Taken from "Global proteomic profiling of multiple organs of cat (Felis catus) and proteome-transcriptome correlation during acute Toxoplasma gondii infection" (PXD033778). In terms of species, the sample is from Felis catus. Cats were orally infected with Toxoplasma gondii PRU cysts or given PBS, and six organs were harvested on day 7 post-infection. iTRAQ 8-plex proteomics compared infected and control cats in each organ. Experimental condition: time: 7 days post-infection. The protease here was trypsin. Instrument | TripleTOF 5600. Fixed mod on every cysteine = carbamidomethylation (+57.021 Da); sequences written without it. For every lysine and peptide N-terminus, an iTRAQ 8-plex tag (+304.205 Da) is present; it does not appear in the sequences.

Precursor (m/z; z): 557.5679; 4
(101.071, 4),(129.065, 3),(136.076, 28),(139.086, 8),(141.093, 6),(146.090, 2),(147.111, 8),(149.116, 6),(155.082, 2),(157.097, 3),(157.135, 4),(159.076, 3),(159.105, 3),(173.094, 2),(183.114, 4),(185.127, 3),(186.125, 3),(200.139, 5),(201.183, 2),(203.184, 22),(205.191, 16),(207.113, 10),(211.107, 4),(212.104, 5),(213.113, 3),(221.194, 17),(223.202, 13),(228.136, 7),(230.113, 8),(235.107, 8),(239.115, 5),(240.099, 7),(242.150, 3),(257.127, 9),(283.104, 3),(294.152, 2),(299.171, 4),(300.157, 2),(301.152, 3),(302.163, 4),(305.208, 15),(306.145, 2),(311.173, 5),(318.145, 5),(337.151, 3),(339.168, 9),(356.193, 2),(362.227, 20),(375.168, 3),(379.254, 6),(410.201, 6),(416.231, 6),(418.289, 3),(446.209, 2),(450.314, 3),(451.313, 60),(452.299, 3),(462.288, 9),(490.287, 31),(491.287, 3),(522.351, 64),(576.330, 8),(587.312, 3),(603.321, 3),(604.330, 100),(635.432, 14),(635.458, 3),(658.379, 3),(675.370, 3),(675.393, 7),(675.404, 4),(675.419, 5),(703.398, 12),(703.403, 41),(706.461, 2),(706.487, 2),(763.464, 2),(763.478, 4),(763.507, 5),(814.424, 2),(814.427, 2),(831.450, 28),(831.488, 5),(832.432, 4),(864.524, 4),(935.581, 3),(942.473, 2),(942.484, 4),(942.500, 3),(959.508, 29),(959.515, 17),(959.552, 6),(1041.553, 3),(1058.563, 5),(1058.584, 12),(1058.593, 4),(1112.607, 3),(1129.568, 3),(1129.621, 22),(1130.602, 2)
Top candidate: GQNVQQVAYATGALAK 0.99
Modified residues: only the fixed ones; Formula: C84[13C]14H163N27[15N]2O29; Monoisotopic mass: 2226.2582 Da; Precursor mass error: -7.0 ppm; Intensity explained: 59%; Bond coverage: 15 of 15; Protein: Myosin-7 (MYH7, A0ABI7YM36); Position in protein: 414-429; Order not shown by the fragments: none
Fragment annotation: 604.33: b3, 522.35: y2, 451.31: y1, 703.40: b4, 490.29: b2, 136.08: immonium Y, 831.45: b5, 1129.62: b8, 362.23: b1, 959.52: b6, 635.43: y3, 207.11: int. AY-CO, 462.29: a2, 230.11: int. ATG, 235.11: int. AY, 576.33: a3, 763.51: y5, 212.10: int. ATG-H2O, 1058.59: b7, 299.17: int. QVA, 675.40: a4, 864.52: y6, 101.07: immonium Q, 159.08: int. TG, 491.29: b2 13C, 185.13: int. AL, 129.07: int. GA, 587.31: b3-NH3, 1112.61: b8-NH3, 1041.55: b7-NH3, 242.15: int. GAL, 942.50: b6-NH3, 935.58: y7, 814.43: b5-NH3, 306.15: int. AYA, 706.49: y4, 356.19: int. VQQ